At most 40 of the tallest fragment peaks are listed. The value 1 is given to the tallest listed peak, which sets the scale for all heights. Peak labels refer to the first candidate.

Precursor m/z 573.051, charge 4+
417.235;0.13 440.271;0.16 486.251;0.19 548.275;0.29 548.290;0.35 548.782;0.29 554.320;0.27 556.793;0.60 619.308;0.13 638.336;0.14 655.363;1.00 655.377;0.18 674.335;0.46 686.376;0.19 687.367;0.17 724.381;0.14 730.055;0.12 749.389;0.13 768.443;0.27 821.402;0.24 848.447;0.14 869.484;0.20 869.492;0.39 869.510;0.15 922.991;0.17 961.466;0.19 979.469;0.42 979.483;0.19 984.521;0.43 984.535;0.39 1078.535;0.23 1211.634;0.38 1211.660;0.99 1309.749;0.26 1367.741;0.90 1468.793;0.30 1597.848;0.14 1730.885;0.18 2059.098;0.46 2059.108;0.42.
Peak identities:
ion	m/z
y3 +HKR	440.271
y4 +N	554.320
y5 +T	655.363
y6 +I	768.443
y7 +T	869.492
y8 +N[+0.9840]	984.521
y9++ +Q	556.793
y10 +V	1211.660
y12 +GV	1367.741
y13 +T	1468.793
y15 +DF	1730.885
y18 +SKL	2059.098
y19+++ +E	730.055
b6	674.335
b7 +F	821.402
b9 +TG	979.469
b10 +V	1078.535
y5-NH3	638.336
y9-NH3++	548.275
y14-H2O	1597.848
b9-H2O	961.466
y9-NH3++ isotope	548.782
Proposed peptide: TESKLDFTGVVQN[+0.9840]TITNHKR - 0.95
Modified residues: deamidation on N13
Matched intensity: 68%
Protein: RHS repeat-associated core domain-containing protein (D1632_15395, A0A3M7L9P9)
Organism: Chryseobacterium nematophagum

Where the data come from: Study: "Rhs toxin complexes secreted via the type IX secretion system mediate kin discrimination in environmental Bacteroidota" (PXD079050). The sample under study is from Chryseobacterium nematophagum. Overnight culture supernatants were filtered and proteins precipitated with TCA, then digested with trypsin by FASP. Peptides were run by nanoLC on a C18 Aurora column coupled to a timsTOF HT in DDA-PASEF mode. Experimental condition: material: culture supernatant (secreted proteins); genotype: wild type; time: overnight culture; extract: TCA precipitation. Digestion protease: trypsin. The instrument in this experiment was timsTOF HT.